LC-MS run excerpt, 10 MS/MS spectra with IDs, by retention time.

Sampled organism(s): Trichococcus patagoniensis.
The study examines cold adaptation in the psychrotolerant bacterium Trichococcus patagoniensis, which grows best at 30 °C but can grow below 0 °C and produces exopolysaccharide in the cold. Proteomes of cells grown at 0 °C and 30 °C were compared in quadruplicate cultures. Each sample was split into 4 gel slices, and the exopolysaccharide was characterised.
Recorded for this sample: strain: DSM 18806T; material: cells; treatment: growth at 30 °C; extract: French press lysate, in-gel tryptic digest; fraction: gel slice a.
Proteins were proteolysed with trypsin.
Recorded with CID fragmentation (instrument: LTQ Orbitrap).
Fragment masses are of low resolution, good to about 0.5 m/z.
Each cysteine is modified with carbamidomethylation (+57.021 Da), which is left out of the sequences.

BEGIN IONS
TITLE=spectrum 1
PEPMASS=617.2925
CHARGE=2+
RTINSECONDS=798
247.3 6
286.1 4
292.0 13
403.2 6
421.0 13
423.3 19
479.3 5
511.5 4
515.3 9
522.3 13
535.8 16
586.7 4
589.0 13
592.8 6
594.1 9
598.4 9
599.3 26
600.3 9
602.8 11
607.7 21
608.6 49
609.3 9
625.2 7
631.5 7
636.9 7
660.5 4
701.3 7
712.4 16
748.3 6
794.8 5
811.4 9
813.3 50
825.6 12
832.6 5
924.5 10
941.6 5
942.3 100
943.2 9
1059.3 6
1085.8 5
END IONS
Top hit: YKETSSDFTR - confident, 99%
Modified residues: none
Molecular formula: C53H80N14O20
Calculated monoisotopic mass: 1232.5673 Da
Mass error: +2.5 ppm
Share of listed intensity explained: 62%
Bond coverage: 7 of 9
Taxon: Trichococcus patagoniensis
Order taken from the database: S6-D7, F8-T9
Fragment assignments: 423.3 -> y3 +FTR, 625.2 -> y5 +SD, 712.4 -> y6 +S, 813.3 -> y7 +T, 942.3 -> y8 +E, 535.8 -> y9^2 +K, 292.0 -> b2 +YK, 421.0 -> b3 +E, 522.3 -> b4 +T, 811.4 -> b7 +SSD, 1059.3 -> b9 +FT, 924.5 -> y8-H2O, 403.2 -> b3-H2O, 608.6 -> prec-H2O^2, 943.2 -> y8 M+1

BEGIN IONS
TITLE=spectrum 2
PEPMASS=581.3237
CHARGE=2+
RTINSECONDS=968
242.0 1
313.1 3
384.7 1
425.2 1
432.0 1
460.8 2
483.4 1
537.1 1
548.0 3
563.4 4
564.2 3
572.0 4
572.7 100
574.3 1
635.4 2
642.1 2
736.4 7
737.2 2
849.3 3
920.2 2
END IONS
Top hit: QLAITCATKR - probable, 90%
Modified residues: only the fixed ones
Molecular formula: C48H88N16O15S
Calculated monoisotopic mass: 1160.6336 Da
Mass error: -0.6 ppm
Share of listed intensity explained: 13%
Bond coverage: 4 of 9
Taxon: Trichococcus patagoniensis
Order taken from the database: Q1-L2, C6-R10
Fragment assignments: 635.4 -> y5, 736.4 -> y6 +T, 849.3 -> y7 +I, 920.2 -> y8 +A, 460.8 -> y8^2, 313.1 -> b3 +QLA

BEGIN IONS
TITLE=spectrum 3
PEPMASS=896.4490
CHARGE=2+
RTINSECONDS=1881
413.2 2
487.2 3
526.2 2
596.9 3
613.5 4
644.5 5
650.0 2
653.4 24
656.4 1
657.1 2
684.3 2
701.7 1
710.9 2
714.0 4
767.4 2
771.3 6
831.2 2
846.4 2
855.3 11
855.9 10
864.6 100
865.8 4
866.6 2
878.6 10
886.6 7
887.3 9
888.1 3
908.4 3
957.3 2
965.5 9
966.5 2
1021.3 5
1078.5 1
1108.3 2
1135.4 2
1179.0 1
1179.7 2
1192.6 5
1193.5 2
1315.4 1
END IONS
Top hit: [Gln->pyro-Glu]-QM[Oxidation]LDLGGLGHSASLHTR - confident, 99%
Modified residues: cyclisation to pyroglutamate on the N-terminus and oxidation on M2
Molecular formula: C75H122N24O25S
Calculated monoisotopic mass: 1790.8734 Da
Mass error: +5.6 ppm
Share of listed intensity explained: 38%
Bond coverage: 12 of 16
Taxon: Trichococcus patagoniensis
Order taken from the database: Q1-L3, H15-R17
Fragment assignments: 413.2 -> y3 +HTR, 526.2 -> y4 +L, 613.5 -> y5 +S, 684.3 -> y6 +A, 771.3 -> y7 +S, 908.4 -> y8 +H, 965.5 -> y9 +G, 1192.6 -> y12 +GGL, 596.9 -> y12^2, 653.4 -> y13^2 +L, 710.9 -> y14^2 +D, 487.2 -> b4, 657.1 -> b6 +LG, 714.0 -> b7 +G, 1021.3 -> b10 +LGH, 1108.3 -> b11 +S, 1179.7 -> b12 +A, 644.5 -> y13-H2O^2, 887.3 -> prec-H2O^2, 966.5 -> y9 M+1, 1193.5 -> y12 M+1

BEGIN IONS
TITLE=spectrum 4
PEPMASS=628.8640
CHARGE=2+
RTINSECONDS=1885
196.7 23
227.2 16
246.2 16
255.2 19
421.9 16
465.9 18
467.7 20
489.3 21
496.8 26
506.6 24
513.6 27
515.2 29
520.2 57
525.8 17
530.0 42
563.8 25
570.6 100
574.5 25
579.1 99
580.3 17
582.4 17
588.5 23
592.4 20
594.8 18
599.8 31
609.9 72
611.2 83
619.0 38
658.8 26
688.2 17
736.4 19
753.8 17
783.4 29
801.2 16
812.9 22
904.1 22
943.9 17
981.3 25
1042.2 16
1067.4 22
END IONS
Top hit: MILLQGQNLAR - probable, 90%
Modified residues: none
Molecular formula: C54H97N17O15S
Calculated monoisotopic mass: 1255.7071 Da
Mass error: +5.1 ppm
Share of listed intensity explained: 4%
Bond coverage: 1 of 10
Taxon: Trichococcus patagoniensis
Order taken from the database: M1-L9, A10-R11
Fragment assignments: 246.2 -> y2 +AR, 227.2 -> b2-H2O, 582.4 -> b5-NH3

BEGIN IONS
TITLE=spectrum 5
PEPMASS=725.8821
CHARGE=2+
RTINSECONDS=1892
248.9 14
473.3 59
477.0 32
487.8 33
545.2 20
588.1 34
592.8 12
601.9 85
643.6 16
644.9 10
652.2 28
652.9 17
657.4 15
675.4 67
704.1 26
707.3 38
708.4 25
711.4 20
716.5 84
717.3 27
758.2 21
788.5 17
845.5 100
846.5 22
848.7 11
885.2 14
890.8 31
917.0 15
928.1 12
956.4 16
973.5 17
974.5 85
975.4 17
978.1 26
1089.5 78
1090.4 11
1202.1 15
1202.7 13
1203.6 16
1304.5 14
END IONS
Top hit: FTLDEGLSDAVRK - confident, 99%
Modified residues: none
Molecular formula: C63H103N17O22
Calculated monoisotopic mass: 1449.7464 Da
Mass error: +2.3 ppm
Share of listed intensity explained: 71%
Bond coverage: 10 of 12
Taxon: Trichococcus patagoniensis
Order taken from the database: A10-R12
Fragment assignments: 473.3 -> y4, 588.1 -> y5 +D, 675.4 -> y6 +S, 788.5 -> y7 +L, 845.5 -> y8 +G, 974.5 -> y9 +E, 487.8 -> y9^2, 1089.5 -> y10 +D, 545.2 -> y10^2, 1202.7 -> y11 +L, 601.9 -> y11^2, 652.2 -> y12^2 +T, 248.9 -> b2 +FT, 477.0 -> b4 +LD, 1304.5 -> b12, 657.4 -> y6-H2O, 956.4 -> y9-H2O, 758.2 -> b7-H2O, 716.5 -> prec-H2O^2, 846.5 -> y8 M+1, 975.4 -> y9 M+1, 1090.4 -> y10 M+1

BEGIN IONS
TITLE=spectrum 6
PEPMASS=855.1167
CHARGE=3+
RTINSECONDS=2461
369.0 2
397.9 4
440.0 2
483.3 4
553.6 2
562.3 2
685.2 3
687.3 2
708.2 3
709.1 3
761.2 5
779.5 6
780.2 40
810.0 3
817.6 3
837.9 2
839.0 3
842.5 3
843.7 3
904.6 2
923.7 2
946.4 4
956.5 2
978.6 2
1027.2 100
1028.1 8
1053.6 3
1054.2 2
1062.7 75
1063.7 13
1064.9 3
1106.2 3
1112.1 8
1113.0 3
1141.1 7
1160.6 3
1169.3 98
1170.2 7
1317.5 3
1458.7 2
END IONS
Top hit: IIGGVAPSGHEVELVKEESYFFR - probable, 90%
Modified residues: none
Molecular formula: C118H179N29O35
Calculated monoisotopic mass: 2562.3118 Da
Mass error: +6.4 ppm
Share of listed intensity explained: 75%
Bond coverage: 7 of 22
Taxon: Trichococcus patagoniensis
Order taken from the database: P7-E13, L14-V15, K16-R23
Fragment assignments: 1317.5 -> y10, 1027.2 -> y17^2, 685.2 -> y17^3, 1062.7 -> y18^2 +A, 1112.1 -> y19^2 +V, 1169.3 -> y21^2 +GG, 780.2 -> y21^3, 817.6 -> y22^3 +I, 1458.7 -> b15, 1053.6 -> y18-H2O^2

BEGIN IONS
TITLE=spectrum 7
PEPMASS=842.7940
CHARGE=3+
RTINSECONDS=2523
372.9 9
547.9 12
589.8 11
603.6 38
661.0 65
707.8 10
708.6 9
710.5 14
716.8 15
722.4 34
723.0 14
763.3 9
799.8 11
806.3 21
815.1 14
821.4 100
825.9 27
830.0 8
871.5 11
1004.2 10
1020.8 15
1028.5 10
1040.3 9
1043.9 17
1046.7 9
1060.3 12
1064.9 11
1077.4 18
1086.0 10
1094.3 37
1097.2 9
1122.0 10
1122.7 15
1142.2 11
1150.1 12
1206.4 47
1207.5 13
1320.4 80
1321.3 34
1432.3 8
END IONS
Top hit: KQVILESM[Oxidation]NFPEPVIEVAIEPK - probable, 90%
Modified residues: oxidation on M8
Molecular formula: C115H188N26O35S
Calculated monoisotopic mass: 2525.3451 Da
Mass error: +6.0 ppm
Share of listed intensity explained: 52%
Bond coverage: 7 of 21
Taxon: Trichococcus patagoniensis
Order taken from the database: K1-V3, I4-F10, P11-E12, P13-V14, E16-I19, P21-K22
Fragment assignments: 372.9 -> y3 +EPK, 1094.3 -> y10, 547.9 -> y10^2, 1320.4 -> y12 +PE, 661.0 -> y12^2, 1086.0 -> y19^2, 1206.4 -> b10, 603.6 -> b10^2, 1432.3 -> b12 +PE, 716.8 -> b12^2, 815.1 -> b14^2 +PV, 871.5 -> b15^2 +I, 1142.2 -> b20^2, 707.8 -> b12-H2O^2, 806.3 -> b14-NH3^2 or b14-H2O^2, 1207.5 -> b10 M+1, 1321.3 -> y12 M+1

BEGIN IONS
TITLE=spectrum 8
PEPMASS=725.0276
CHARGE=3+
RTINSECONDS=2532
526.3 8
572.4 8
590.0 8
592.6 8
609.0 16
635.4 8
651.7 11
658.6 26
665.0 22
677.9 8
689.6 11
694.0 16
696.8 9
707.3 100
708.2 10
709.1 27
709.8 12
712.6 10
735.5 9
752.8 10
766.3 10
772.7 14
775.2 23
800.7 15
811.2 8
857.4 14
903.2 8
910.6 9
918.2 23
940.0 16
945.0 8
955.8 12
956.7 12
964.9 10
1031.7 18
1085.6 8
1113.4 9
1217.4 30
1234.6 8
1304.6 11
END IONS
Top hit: KYELDAVVIGEVTDDGMYR - probable, 90%
Modified residues: none
Molecular formula: C95H149N23O33S
Calculated monoisotopic mass: 2172.0409 Da
Mass error: +9.2 ppm
Share of listed intensity explained: 18%
Bond coverage: 7 of 18
Taxon: Trichococcus patagoniensis
Order taken from the database: K1-V7, V8-I9, G16-R19
Fragment assignments: 526.3 -> y4, 857.4 -> y7 +TDD, 956.7 -> y8 +V, 1085.6 -> y9 +E, 677.9 -> y12^2 +VIG, 1031.7 -> b9, 1217.4 -> b11 +GE, 709.8 -> b13^2 +VT

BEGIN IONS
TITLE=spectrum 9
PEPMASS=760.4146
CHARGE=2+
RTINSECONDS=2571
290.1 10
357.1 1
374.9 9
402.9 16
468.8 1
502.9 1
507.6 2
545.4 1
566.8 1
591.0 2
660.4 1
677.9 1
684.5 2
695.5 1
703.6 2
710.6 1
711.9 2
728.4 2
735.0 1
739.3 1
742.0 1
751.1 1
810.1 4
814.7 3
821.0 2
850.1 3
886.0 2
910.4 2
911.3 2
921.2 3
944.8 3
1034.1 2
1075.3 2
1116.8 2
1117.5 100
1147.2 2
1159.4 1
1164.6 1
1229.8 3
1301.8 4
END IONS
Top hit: AM[Oxidation]AIPVADNLFTLK - confident, 99%
Modified residues: oxidation on M2
Molecular formula: C69H114N16O20S
Calculated monoisotopic mass: 1518.8116 Da
Mass error: +2.0 ppm
Share of listed intensity explained: 70%
Bond coverage: 4 of 13
Taxon: Trichococcus patagoniensis
Order taken from the database: A1-A3, P5-V6, D8-K14
Fragment assignments: 850.1 -> y7, 921.2 -> y8 +A, 1117.5 -> y10 +PV, 290.1 -> b3 +AM[Oxidation]A, 402.9 -> b4 +I, 374.9 -> a4

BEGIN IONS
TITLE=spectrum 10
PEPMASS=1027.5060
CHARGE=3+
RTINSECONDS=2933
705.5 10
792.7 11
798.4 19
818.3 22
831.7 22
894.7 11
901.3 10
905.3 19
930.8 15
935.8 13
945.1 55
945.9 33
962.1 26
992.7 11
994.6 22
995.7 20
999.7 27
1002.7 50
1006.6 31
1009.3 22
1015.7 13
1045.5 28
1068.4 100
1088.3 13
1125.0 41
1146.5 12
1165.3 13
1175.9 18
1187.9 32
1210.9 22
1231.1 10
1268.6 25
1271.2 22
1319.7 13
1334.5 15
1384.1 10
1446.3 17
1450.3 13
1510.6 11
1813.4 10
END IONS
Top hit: SNLVMMGVLPLQYQTGQDAESLGLDGSEK - probable, 90%
Modified residues: none
Molecular formula: C131H214N34O47S2
Calculated monoisotopic mass: 3079.4842 Da
Mass error: +3.9 ppm
Share of listed intensity explained: 36%
Bond coverage: 8 of 28
Taxon: Trichococcus patagoniensis
Order taken from the database: S1-L3, M6-V8, P10-Q17, D18-E20, L22-K29
Fragment assignments: 818.3 -> y8, 905.3 -> y9 +S, 1068.4 -> y20^2, 1125.0 -> y21^2 +L, 1268.6 -> y24^2 +MGV, 1334.5 -> y25^2 +M, 1384.1 -> y26^2 +V, 945.1 -> b9, 930.8 -> b17^2, 1088.3 -> b20^2 or y11-NH3